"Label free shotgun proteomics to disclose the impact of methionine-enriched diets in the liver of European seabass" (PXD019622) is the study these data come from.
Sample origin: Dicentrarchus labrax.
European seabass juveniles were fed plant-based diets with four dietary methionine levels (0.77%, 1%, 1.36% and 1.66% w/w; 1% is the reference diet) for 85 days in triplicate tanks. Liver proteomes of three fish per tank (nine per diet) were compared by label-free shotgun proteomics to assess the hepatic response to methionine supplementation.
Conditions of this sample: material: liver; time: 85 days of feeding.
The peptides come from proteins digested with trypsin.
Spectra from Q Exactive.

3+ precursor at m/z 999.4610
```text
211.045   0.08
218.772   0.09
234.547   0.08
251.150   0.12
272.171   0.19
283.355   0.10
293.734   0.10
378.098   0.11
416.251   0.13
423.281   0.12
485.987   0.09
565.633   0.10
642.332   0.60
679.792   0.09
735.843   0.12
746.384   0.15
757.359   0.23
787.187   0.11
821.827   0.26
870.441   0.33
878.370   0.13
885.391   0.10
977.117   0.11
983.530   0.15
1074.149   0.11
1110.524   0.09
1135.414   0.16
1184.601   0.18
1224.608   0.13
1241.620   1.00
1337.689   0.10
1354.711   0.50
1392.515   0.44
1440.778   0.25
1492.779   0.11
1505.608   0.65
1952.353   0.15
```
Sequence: EDC[Carbamidomethyl]C[Carbamidomethyl]ADRLN[Deamidated]GAEIHIGNSLLDGGAANPR (confidence 0.85); else something else (confidence 0.15)
Calculated mass: 2995.3512 Da; Precursor mass error: +3.3 ppm; Bonds covered: 11 of 27; Species: Dicentrarchus labrax; Observed mass: 2995.361 Da; Residues whose order the peaks leave open: E1-N9, G10-E12, N17-S18, G22-N26, P27-R28
Peak labels: internal IH = 251.150, y(2) = 272.171, y(7) = 642.332, y(15)^2 = 746.384, y(8) = 757.359, b(14)^2 = 821.827, y(9) = 870.441, b(15)^2 = 878.370, y(10) = 983.530, b(9) = 1135.414, y(12) = 1184.601, y(13)-NH3 = 1224.608, y(13) = 1241.620, y(14)-NH3 = 1337.689, y(14) = 1354.711, b(12) = 1392.515, b(13) = 1505.608